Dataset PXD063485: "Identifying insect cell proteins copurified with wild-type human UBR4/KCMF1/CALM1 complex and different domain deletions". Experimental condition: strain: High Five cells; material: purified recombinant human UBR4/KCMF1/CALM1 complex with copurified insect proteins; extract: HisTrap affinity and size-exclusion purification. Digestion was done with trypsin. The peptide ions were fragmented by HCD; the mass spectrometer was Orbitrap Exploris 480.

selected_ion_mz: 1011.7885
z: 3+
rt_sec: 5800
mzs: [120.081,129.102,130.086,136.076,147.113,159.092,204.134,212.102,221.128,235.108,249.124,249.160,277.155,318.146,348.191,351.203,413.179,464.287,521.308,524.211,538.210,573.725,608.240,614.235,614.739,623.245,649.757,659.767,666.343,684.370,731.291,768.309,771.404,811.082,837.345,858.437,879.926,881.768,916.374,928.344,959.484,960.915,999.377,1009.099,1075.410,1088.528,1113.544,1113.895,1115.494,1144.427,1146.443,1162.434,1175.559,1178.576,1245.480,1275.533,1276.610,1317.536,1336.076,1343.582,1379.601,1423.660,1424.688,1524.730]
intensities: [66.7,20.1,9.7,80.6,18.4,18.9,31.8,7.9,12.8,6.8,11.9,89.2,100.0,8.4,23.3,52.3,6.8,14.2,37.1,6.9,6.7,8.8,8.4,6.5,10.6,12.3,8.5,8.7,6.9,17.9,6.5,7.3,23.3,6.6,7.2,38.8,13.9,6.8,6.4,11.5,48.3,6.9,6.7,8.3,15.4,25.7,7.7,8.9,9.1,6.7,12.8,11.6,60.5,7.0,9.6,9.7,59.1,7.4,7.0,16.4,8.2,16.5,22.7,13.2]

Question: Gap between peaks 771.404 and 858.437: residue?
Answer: The step is 87.033; serine (S) has residue mass 87.032 and matches it.

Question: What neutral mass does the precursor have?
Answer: 3032.344 Da, from (m/z − 1.00728) × 3.

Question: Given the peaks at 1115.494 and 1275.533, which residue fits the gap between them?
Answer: That is a gap of 160.039, so it matches cysteine (C) with carbamidomethylation (residue mass 160.031).

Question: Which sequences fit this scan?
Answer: LYAPNNSHSMC(+57.02)FSTFTSETSSYGLFGK
Conf.: high, 99%

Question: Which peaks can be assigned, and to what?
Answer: {"immonium F": 120.081, "y1-H2O": 129.102, "y1-NH3": 130.086, "immonium Y": 136.076, "y1": 147.113, "y2": 204.134, "PN internal": 212.102, "TF-CO internal": 221.128, "YA internal": 235.108, "TF internal": 249.124, "a2": 249.160, "b2": 277.155, "b3": 348.191, "y3": 351.203, "PNNS internal": 413.179, "y4": 464.287, "y5": 521.308, "y6": 684.370, "y7": 771.404, "y8": 858.437, "y9": 959.484, "y10": 1088.528, "b10": 1115.494, "y11": 1175.559, "b11": 1275.533, "y12": 1276.610, "y24++": 1343.582, "y14": 1524.730}